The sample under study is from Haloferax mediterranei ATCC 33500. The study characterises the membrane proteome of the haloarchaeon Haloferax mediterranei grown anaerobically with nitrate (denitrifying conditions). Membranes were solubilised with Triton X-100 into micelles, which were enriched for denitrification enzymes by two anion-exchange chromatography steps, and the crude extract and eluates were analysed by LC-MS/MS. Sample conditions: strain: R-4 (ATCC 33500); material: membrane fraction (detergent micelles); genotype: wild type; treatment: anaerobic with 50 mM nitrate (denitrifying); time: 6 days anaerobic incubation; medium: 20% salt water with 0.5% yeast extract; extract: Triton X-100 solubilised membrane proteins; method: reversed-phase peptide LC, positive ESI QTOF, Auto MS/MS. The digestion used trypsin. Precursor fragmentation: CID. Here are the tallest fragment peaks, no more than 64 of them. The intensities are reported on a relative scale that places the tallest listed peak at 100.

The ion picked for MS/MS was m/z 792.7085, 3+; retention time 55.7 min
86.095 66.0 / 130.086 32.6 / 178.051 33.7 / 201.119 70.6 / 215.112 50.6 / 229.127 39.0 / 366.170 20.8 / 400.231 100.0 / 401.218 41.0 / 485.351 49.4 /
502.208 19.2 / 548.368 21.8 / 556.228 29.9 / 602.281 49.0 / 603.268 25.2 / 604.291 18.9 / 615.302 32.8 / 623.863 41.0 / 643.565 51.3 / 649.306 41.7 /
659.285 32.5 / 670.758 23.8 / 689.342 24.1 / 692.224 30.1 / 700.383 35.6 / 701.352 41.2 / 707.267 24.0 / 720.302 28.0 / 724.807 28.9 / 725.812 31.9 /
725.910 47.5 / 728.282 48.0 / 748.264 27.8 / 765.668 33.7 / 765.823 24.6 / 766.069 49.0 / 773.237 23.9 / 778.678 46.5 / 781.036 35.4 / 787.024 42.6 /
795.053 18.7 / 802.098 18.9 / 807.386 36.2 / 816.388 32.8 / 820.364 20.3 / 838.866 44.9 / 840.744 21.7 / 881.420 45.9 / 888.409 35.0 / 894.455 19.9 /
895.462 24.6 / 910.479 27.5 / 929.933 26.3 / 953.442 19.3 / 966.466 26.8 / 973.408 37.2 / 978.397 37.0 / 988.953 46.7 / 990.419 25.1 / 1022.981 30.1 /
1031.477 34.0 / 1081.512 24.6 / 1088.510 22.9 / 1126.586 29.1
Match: ISDEGLTHVGLDDAHDVSDPAGR (strong, 90%)
Modifications: none; Theoretical neutral mass: 2375.0989 Da; Precursor error: +2.0 ppm; Explained intensity: 27%; Bond coverage: 9 of 22; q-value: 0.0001; From protein: HVO-0234-like beta-propeller domain-containing protein (HFX_0238, I3R169)
Fragment annotation:
86.095	imm L/I
215.112	y2-NH3+
400.231	y4+
502.208	b5+
602.281	y6+
615.302	b6+
701.352	y7+
787.024	p-NH3+++
816.388	y8+
881.420	y17++
953.442	y9+
966.466	y19++
988.953	b19++
1088.510	y21++